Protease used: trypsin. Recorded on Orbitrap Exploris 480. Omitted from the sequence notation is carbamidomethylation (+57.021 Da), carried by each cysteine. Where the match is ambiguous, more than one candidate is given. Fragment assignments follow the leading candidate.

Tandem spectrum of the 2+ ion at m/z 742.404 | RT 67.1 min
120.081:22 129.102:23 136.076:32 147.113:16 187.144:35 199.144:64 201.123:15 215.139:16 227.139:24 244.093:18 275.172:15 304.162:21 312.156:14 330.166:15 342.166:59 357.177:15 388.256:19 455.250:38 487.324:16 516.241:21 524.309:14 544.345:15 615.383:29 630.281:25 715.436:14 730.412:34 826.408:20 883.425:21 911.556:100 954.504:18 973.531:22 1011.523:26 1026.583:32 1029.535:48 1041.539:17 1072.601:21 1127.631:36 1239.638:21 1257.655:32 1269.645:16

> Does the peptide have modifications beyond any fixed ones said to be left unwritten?
No reportable modification.

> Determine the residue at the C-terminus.
That is lysine (K).

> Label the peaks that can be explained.
129.102 y1-H2O; 147.113 y1; 275.172 y3; 312.156 internal DPV; 357.177 b3; 388.256 y4; 487.324 y5; 524.309 internal PVDLV; 715.436 y7; 911.556 y9; 1026.583 y10; 1127.631 y11; 1239.638 y12-NH3

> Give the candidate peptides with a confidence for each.
INETDPVDLVLAGK
P(correct): 0.99
Other candidates: none close

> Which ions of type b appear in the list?
b3.

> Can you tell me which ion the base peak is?
Peak at m/z 911.556, assigned y9: the last 9 residues (PVDLVLAGK), charge 1+.